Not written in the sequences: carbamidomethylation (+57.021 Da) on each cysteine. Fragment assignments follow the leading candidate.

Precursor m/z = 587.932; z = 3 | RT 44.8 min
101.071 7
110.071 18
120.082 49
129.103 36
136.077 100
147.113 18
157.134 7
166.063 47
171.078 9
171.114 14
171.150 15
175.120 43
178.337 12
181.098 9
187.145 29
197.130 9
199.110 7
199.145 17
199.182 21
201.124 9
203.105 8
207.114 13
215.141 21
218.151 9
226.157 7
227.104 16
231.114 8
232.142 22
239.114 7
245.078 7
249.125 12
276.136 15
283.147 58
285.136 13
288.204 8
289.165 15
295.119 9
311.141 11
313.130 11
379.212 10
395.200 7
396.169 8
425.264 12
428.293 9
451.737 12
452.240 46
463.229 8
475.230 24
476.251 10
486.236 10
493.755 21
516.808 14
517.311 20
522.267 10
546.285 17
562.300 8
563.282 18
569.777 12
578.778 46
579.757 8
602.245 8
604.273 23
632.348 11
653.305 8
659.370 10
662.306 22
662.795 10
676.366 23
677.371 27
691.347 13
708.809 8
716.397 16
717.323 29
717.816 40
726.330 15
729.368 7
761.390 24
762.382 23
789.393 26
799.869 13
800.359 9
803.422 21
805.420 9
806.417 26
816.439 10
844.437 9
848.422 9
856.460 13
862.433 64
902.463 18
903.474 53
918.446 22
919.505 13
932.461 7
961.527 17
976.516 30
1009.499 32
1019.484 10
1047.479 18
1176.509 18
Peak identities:
mz,ion
175.120,y(1) +R
289.165,y(2) +N
475.230,y(4) +GE
604.273,y(5) +E
789.393,y(7) +GK
395.200,y(7)++
918.446,y(8) +E
1047.479,y(9) +E
662.306,y(11)++ +FQ(deam)
726.330,y(12)++ +Q
799.869,y(13)++ +F
311.141,b(2) +YF
579.757,b(9)++
717.323,y(12)-H2O++
717.816,y(12)-NH3++
283.147,a(2)
101.071,Q immonium
120.082,F immonium
136.077,Y immonium
Rank 1: YFQFQ(deam)EEGKEGENR
Estimated confidence: probable, 95%
Alternatives: none
PTMs: deamidation on Q5
Calculated monoisotopic mass: 1760.7642 Da
Intensity explained: 29%
Measured neutral mass: 1760.774 Da
Order not fixed by the main ion series: F4-Q5, G8-K9, G11-E12

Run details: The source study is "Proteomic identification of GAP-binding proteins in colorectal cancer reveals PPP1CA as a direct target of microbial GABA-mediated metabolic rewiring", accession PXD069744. The sample comes from Homo sapiens. Experimental condition: strain: RKO; material: cell lysate; health: colorectal cancer; treatment: glyceraldehyde 3-phosphate. The peptides come from proteins digested with trypsin. Peptides were fragmented with HCD and the spectra were recorded on Orbitrap Fusion Lumos.